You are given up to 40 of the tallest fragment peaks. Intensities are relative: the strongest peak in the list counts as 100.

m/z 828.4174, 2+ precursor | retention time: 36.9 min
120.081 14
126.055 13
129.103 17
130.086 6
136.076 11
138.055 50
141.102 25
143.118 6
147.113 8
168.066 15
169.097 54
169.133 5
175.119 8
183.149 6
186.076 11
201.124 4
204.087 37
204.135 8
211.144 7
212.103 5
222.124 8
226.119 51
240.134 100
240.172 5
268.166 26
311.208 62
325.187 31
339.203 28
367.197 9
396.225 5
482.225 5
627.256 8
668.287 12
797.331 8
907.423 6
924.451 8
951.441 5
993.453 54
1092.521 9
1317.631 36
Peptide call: APAVPQVPVEGEDYGK (confident)
Precursor mass error: -0.0 ppm
Intensity explained: 73%
Order not shown by the fragments: A1-P2, P5-Q6, P8-V9, G11-E12
Ion assignments: 129.103: y1-H2O, 130.086: y1-NH3, 136.076: imm. Y, 141.102: a2, 147.113: y1, 169.097: b2, 204.135: y2, 222.124: b3-H2O, 226.119: internal-PQ, 240.134: b3, 268.166: internal-PAV, 311.208: a4, 325.187: internal-VPQ, 339.203: b4, 367.197: y3, 396.225: internal-AVPQ, 482.225: y4, 668.287: y6, 797.331: y7, 993.453: y9, 1092.521: y10, 1317.631: y12

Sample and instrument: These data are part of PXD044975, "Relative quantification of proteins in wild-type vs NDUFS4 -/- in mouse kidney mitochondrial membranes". Sample: Mus musculus. Sample conditions: material: kidney mitochondrial membranes; genotype: Ndufs4 knockout (-/-); health: Leigh syndrome model; time: age 4-5 weeks. Enzyme used for proteolysis: trypsin. Instrument used: Q Exactive HF. Fragmentation used: HCD.